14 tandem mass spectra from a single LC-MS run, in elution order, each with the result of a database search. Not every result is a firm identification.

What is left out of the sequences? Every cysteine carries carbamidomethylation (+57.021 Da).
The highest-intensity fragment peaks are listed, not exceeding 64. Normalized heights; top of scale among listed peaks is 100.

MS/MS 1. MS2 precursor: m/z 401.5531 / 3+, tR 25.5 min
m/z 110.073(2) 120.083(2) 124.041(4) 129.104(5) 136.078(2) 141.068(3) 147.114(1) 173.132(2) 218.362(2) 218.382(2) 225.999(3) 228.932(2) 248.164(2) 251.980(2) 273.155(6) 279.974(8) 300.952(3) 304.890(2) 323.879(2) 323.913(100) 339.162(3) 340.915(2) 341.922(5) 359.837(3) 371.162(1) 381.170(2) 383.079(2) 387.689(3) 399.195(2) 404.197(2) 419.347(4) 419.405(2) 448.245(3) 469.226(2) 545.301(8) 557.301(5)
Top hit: KEEGLTPAETK
ID confidence: 85%
Runners-up: none
Intensity explained: 15%
Fragment ions:
y1-18 129.10
y1 147.11
y2 248.16
y5^2 273.16
y4 448.25
y5 545.30
b5 557.30

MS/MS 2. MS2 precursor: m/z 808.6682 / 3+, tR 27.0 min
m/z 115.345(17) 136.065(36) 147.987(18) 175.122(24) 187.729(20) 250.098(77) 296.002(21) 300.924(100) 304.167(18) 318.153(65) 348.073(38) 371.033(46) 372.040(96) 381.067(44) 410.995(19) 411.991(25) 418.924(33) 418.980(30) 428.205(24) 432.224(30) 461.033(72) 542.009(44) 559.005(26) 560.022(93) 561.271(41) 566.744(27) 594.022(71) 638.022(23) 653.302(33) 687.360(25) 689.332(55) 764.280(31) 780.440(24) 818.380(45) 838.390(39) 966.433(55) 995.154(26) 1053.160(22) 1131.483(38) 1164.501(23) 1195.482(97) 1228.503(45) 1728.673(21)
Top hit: unassigned

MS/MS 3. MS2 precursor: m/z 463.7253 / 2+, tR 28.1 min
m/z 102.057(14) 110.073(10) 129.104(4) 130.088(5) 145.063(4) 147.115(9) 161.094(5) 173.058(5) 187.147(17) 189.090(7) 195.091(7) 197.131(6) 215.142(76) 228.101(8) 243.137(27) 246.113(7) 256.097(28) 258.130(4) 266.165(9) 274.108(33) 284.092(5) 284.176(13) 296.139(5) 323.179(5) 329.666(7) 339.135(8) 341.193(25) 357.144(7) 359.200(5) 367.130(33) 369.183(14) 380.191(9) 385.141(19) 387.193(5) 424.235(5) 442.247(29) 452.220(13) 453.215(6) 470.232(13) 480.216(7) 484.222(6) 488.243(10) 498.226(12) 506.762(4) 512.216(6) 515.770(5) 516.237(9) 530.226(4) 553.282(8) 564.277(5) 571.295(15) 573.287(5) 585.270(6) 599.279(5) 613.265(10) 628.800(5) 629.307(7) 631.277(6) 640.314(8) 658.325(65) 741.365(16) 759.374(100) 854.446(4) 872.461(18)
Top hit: no reliable match

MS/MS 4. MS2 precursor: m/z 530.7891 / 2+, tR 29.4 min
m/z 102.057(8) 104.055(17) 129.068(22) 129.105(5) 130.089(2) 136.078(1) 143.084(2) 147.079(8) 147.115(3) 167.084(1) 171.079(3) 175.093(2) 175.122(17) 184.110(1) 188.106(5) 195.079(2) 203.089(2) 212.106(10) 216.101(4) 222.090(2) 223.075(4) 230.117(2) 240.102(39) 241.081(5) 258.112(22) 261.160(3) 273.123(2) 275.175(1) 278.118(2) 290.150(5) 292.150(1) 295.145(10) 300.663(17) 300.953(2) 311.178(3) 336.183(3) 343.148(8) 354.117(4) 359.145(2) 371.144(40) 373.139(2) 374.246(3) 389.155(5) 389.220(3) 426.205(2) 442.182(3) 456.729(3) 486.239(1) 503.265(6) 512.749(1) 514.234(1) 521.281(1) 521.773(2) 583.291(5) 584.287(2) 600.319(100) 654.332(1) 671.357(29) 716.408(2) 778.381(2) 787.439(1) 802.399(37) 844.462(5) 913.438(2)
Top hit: none found

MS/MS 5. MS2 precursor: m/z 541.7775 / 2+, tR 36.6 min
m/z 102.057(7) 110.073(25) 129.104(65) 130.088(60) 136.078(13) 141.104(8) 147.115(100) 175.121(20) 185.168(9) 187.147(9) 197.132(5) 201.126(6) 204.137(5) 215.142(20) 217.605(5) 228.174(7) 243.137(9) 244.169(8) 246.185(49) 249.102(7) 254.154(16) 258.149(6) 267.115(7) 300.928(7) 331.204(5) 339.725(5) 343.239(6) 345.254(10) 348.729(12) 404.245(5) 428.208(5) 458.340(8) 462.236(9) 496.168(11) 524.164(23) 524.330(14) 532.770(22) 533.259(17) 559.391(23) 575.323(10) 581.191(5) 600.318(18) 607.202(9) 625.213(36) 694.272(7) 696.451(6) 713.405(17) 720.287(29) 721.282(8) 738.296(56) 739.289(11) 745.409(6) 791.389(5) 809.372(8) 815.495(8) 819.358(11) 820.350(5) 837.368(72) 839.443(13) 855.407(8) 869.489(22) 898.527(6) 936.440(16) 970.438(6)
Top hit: no reliable match

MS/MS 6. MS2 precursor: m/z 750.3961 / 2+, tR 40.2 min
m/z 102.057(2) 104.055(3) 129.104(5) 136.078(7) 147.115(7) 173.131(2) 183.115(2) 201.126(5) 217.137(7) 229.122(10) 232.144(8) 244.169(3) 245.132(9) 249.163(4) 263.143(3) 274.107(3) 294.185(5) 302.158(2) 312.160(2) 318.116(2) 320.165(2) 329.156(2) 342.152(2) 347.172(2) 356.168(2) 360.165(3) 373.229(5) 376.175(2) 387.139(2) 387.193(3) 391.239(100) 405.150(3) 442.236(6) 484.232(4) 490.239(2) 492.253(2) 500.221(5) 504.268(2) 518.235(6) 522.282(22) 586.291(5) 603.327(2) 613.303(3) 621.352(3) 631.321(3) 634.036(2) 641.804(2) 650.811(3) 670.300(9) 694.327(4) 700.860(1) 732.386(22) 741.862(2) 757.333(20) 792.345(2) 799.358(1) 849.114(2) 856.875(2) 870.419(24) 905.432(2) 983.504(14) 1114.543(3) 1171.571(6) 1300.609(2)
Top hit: unidentified

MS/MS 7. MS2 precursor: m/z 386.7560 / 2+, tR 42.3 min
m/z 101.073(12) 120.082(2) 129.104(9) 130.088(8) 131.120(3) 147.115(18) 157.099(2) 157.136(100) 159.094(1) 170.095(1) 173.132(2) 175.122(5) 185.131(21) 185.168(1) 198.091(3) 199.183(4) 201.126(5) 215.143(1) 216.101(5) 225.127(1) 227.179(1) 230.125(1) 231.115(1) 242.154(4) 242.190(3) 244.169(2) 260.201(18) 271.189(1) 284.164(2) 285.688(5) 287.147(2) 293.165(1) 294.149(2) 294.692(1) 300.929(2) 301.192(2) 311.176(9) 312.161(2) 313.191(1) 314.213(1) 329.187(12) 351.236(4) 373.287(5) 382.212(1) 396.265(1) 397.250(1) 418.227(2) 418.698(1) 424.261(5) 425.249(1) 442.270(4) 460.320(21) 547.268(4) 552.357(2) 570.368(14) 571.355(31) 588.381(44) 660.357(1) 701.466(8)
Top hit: ALQSILK
ID confidence: 95%
Runners-up: none
Intensity explained: 87%
Fragment ions:
imm. Q 101.07
y1-18 129.10
y1-17 130.09
y1 147.12
a2 157.14
internal SI-28 173.13
b2 185.13
internal QS-18 198.09
internal IL-28 199.18
internal SI 201.13
internal QS 216.10
internal IL 227.18
internal LQ 242.15
y2-18 242.19
y2 260.20
y5-18^2 285.69
y5^2 294.69
internal LQS-18 311.18
b3 313.19
internal SIL 314.21
internal LQS 329.19
y6^2 351.24
y3 373.29
b4-18 382.21
internal LQSI 442.27
y4 460.32
y5-18 570.37
y5-17 571.36
y5 588.38
y6 701.47

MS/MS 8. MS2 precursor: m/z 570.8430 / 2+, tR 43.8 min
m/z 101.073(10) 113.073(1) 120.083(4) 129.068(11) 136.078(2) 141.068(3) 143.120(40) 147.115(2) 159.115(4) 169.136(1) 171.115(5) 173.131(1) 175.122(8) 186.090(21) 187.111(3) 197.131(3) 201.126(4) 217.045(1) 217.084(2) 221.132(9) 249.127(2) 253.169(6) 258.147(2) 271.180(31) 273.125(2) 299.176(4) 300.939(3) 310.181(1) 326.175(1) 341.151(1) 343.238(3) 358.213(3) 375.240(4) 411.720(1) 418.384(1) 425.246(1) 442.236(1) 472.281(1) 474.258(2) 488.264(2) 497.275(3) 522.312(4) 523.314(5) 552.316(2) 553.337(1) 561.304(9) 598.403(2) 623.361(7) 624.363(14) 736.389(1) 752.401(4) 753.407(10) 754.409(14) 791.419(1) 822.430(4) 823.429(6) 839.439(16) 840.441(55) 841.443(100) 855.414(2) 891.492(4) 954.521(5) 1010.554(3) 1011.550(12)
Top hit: none found

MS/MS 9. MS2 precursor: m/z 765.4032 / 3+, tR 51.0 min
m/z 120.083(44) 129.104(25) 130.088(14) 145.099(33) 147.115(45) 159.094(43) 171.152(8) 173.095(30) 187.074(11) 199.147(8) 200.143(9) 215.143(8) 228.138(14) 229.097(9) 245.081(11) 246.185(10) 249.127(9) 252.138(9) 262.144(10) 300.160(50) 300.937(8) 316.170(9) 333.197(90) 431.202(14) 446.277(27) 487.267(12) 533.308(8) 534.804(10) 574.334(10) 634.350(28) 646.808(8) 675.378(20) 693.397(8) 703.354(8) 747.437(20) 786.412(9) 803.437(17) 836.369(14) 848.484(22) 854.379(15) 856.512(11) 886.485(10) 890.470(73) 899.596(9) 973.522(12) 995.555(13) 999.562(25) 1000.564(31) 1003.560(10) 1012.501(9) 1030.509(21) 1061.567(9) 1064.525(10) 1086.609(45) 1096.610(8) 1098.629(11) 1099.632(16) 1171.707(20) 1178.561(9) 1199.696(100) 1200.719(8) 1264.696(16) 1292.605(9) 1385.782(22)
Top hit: TAFTNSGHTLPATFTLTSAEVK
ID confidence: 90%
Runners-up: none
Intensity explained: 31%
Fragment ions:
imm. F 120.08
y1-18 129.10
y1-17 130.09
a2 145.10
y1 147.12
b2 173.10
y2 246.19
internal AEV 300.16
y6 634.35
y7 747.44
y8 848.48
y9 995.56
b10-18 1012.50
b10 1030.51
y20^2 1061.57
y10 1096.61
y12 1264.70
Probably mixed in: EDVPHFEPLNNLSQTQLADK (3+, m/z 765.73): b2 245.08, y2 262.14, y6 675.38, y7 803.44, b7 854.38, y8 890.47, y9 1003.56, b9 1064.53, b10 1178.56, b11 1292.61

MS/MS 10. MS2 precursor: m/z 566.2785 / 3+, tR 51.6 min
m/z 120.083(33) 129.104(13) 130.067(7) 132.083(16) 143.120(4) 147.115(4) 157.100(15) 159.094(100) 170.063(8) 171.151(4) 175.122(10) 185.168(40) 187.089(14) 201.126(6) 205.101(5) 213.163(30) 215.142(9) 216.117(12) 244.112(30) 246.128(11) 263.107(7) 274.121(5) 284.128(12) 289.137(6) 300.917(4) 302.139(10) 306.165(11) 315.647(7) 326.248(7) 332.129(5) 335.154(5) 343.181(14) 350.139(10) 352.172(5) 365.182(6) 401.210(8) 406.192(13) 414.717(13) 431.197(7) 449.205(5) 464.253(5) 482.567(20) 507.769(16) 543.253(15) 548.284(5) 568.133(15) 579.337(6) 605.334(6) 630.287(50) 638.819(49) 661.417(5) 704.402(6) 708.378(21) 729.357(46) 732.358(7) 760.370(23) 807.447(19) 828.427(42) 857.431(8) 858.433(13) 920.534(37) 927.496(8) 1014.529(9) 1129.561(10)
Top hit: not identified

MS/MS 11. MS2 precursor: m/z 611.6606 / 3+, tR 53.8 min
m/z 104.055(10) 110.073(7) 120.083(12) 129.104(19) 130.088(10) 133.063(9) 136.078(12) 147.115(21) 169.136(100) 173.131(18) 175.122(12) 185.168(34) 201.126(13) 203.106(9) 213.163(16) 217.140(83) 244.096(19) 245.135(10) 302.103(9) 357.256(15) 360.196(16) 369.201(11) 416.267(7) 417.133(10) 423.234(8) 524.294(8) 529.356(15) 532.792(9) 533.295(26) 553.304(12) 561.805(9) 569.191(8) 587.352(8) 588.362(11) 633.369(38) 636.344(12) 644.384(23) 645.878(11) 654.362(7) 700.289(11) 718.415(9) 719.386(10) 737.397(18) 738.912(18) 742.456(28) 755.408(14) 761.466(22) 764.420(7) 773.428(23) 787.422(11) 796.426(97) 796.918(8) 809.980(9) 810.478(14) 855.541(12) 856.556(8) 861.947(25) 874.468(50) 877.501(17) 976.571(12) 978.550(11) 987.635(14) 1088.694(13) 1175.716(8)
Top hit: unidentified

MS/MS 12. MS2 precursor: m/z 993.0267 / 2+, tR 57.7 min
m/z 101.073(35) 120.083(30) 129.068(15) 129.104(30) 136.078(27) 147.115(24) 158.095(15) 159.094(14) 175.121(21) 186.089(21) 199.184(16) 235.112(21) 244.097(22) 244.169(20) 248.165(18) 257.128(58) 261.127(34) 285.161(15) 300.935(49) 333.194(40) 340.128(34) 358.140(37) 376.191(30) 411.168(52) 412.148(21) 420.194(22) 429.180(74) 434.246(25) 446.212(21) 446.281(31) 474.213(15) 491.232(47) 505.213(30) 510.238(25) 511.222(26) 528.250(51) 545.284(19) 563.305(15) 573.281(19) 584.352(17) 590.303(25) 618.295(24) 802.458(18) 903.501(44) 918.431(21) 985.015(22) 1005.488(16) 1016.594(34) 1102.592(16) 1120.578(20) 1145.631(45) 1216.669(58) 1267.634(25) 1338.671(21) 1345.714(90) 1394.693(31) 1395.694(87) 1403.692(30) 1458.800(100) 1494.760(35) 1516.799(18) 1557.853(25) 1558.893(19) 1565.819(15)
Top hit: none found

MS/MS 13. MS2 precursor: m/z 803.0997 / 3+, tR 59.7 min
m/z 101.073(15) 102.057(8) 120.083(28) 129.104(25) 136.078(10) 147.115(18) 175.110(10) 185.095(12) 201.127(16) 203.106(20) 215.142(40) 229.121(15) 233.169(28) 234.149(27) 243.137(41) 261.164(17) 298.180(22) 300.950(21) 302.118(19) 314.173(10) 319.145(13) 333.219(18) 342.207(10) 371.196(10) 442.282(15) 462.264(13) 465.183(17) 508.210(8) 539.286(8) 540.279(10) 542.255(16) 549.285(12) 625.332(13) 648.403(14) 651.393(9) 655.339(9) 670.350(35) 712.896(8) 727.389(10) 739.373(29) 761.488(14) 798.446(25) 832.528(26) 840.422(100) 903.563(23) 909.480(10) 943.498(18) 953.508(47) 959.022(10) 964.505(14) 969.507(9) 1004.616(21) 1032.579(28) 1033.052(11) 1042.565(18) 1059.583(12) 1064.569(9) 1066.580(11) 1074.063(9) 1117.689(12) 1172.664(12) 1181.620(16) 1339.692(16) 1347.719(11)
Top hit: unassigned

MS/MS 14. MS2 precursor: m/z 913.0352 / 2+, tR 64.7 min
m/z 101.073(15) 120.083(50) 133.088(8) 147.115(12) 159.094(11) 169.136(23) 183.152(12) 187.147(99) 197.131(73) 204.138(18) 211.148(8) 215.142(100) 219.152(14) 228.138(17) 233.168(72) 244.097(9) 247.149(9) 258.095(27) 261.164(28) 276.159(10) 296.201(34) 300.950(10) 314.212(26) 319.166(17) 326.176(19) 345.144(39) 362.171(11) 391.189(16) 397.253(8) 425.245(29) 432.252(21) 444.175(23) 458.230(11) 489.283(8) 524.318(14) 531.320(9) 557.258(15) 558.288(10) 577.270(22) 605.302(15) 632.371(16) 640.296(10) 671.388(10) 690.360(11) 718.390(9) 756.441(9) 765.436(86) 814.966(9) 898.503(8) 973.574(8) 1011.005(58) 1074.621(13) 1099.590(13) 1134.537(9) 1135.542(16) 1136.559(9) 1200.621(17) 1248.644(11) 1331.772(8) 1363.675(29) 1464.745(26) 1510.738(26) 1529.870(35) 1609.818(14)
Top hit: unidentified

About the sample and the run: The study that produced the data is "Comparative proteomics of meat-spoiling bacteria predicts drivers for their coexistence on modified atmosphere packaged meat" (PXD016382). Sample details: material: bacterial cells; medium: meat simulation medium; time: exponential growth phase. Protease: trypsin. Precursors were fragmented using HCD; instrument: Q Exactive HF-X.